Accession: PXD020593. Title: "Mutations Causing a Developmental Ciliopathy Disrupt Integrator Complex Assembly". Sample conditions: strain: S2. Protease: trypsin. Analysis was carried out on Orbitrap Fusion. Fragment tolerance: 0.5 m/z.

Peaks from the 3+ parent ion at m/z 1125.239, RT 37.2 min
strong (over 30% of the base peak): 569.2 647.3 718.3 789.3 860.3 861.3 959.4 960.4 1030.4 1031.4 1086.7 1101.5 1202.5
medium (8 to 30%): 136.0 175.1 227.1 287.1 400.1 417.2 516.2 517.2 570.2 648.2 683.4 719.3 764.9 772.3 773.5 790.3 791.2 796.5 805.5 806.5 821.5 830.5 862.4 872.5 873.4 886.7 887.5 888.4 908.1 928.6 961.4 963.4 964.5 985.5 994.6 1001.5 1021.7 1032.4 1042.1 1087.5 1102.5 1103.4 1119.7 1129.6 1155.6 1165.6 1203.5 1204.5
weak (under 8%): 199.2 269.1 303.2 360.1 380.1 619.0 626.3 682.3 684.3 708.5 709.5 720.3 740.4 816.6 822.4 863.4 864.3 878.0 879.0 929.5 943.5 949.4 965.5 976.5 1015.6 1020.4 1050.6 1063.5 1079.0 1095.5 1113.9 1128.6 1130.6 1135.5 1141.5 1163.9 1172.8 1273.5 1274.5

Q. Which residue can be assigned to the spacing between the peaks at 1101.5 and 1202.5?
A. Between the peaks lies a gap of 101.0, matching threonine (T), for which the residue mass is 101.0.

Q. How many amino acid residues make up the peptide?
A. 31 residues.

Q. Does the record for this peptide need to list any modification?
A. No.

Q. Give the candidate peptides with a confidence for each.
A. ILMPHPQALQYTSEYLTNATAAVAAAMVNQR, high

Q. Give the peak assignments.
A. 136.0 [immonium Y], 175.1 [y1], 199.2 [a2], 227.1 [b2], 303.2 [y2], 400.1 [y3-NH3], 417.2 [y3], 516.2 [y4], 517.2 [y4 13C], 647.3 [y5], 648.2 [y5 13C], 718.3 [y6], 719.3 [y6 13C], 772.3 [y7-NH3], 789.3 [y7], 790.3 [y7 13C], 805.5 [b14++], 860.3 [y8], 861.3 [y8 13C], 943.5 [b16++], 959.4 [y9], 960.4 [y9 13C], 1001.5 [b9], 1030.4 [y10], 1031.4 [y10 13C], 1086.7 [b19++], 1101.5 [y11], 1102.5 [y11 13C], 1113.9 [y21-H2O++], 1129.6 [b10], 1130.6 [b10 13C], 1202.5 [y12], 1203.5 [y12 13C], 1273.5 [y13]